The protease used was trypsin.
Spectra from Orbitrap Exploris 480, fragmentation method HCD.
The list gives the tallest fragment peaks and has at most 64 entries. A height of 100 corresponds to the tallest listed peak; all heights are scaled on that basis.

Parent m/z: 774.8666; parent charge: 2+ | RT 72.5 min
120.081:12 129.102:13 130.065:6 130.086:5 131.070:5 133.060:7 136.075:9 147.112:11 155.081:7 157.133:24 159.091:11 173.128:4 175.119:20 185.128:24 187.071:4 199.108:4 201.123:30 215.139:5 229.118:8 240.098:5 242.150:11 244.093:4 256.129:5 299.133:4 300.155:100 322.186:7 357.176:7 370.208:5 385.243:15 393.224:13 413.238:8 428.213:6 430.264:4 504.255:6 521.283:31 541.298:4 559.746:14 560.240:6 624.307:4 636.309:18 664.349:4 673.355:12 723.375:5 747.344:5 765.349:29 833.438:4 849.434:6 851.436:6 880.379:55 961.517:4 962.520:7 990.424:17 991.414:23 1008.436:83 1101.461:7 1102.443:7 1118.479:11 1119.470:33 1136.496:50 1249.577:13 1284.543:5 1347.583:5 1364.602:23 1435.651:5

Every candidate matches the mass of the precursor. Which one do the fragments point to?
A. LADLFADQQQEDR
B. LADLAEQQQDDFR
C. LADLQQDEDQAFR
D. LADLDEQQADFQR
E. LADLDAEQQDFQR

Option C. b and y ion matches: 8 for A, 9 for B, 16 for C, 9 for D and 8 for E.

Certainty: 99%
Peaks accounted for:
ion	m/z
y1+	175.119
y2+	322.186
y3+	393.224
y4+	521.283
y5+	636.309
y6+	765.349
y7+	880.379
y8+	1008.436
y9+	1136.496
y10+	1249.577
y11+	1364.602
y12+	1435.651
b2+	185.128
b3+	300.155
b4+	413.238
b5+	541.298
y4-NH3+	504.255
y6-H2O+	747.344
y8-H2O+	990.424
y8-NH3+	991.414
y9-H2O+	1118.479
y9-NH3+	1119.470
y9-H2O++	559.746
y9-NH3++	560.240
y11-NH3+	1347.583
a2+	157.133
a4+	385.243
int. AD	187.071
int. DL-CO	201.123
int. DL	229.118
int. LQ	242.150
int. QD	244.093
int. DLQ	357.176
int. LQQ	370.208
int. ADLQ	428.213
immonium F	120.081